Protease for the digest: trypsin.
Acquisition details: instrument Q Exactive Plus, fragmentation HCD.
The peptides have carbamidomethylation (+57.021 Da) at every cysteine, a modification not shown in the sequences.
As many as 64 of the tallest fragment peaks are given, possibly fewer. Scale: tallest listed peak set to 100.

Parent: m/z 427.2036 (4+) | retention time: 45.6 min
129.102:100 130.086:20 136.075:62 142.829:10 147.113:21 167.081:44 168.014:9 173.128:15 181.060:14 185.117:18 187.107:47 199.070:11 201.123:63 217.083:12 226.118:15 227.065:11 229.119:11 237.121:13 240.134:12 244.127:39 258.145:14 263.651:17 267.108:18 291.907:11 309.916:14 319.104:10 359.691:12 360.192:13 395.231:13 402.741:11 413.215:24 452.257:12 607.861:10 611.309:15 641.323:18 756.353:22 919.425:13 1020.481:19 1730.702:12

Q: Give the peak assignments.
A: 147.113 = y1, 413.215 = y3, 263.651 = y4(2+), 641.323 = y5, 756.353 = y6, 919.425 = y7, 1020.481 = y8, 229.119 = b2, 129.102 = y1-H2O, 130.086 = y1-NH3, 258.145 = y2-H2O, 201.123 = a2, 136.075 = imm. Y

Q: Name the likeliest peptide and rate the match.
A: VEDVDKTYDDLHEK - 99%

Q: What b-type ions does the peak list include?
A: b2.